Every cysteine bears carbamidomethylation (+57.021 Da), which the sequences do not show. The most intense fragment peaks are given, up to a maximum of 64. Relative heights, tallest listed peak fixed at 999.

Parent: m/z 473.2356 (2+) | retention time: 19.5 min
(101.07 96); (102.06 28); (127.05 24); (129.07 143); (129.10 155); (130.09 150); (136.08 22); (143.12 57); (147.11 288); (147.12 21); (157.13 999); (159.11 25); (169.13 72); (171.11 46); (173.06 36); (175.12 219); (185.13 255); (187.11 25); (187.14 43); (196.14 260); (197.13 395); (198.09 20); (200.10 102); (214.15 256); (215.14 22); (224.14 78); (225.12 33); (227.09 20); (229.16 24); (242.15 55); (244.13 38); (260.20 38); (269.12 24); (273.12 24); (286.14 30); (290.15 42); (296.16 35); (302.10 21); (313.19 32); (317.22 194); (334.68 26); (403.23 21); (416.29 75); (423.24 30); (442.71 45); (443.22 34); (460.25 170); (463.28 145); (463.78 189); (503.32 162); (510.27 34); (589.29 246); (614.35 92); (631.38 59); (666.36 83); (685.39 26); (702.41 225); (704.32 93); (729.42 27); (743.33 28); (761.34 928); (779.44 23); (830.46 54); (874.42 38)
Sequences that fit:
- ALGDEGLDR [0.99]
Modified residues: none
Chemical formula: C38H64N12O16
Calculated monoisotopic mass: 944.4563 Da
Matched intensity: 50%
Residues whose order the peaks leave open: none
Labelled peaks: 175.12 = y1; 290.15 = y2; 403.23 = y3; 460.25 = y4; 589.29 = y5; 704.32 = y6; 761.34 = y7; 874.42 = y8; 185.13 = b2; 242.15 = b3; 273.12 = y2-NH3; 743.33 = y7-H2O; 224.14 = b3-H2O; 157.13 = a2; 214.15 = a3; 143.12 = internal-LG-CO; 171.11 = internal-LG; 173.06 = internal-GD; 286.14 = internal-LGD; 302.10 = internal-GDE; 102.06 = Imm-E
Apparently also in the isolation window: QIAQSVGIK [z=2] - 147.11 = y1; 260.20 = y2; 313.19 = b3; 317.22 = y3; 416.29 = y4; 503.32 = y5; 631.38 = y6; 702.41 = y7

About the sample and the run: Protease for the digest: trypsin. Instrument: Q Exactive HF; fragmentation: HCD.